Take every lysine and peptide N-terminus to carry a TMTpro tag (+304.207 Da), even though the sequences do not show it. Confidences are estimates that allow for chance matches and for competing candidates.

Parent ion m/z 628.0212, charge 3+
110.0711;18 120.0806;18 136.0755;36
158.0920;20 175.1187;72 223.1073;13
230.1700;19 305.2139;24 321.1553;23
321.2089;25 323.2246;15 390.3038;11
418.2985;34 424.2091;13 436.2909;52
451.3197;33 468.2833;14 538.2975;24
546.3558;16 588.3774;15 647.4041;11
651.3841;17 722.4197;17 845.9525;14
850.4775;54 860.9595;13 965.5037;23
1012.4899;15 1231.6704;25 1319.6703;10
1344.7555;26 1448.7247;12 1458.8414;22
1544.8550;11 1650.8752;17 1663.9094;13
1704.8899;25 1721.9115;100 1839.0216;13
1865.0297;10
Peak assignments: imm Y at 136.0755, y1-NH3 at 158.0920, y1 at 175.1187, intact tag at 305.2139, y2-NH3 at 321.1553, a1 at 390.3038, b1 at 418.2985, y4 at 538.2975, b2 at 546.3558, b3 at 647.4041, y5 at 651.3841, y6 at 722.4197, b13-NH3++ at 845.9525, y8 at 850.4775, y9 at 965.5037, b9 at 1231.6704, y12-NH3 at 1319.6703, b10 at 1344.7555
First choice: LQTNRDGAAILSYR (99%)
Modifications: only the fixed ones
Molecular formula: C75[13C]7H137N23[15N]2O25
Monoisotopic mass: 1881.0393 Da
Protein: Nuclear pore membrane glycoprotein 210 (Nup210, Q9QY81)
Position in protein: 1308-1321
Precursor neutral mass: 1881.042 Da
Order taken from the database: N4-R5, G7-A8, L11-Y13

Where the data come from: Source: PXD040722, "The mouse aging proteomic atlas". The sample analysed here came from Mus musculus. Conditions of this sample: strain: C57BL/6J; genotype: wild type; mixed in run: ages 6, 15, 24 and 30 months. Digestion of the proteins employed trypsin. For these measurements the instrument was Orbitrap Fusion Lumos.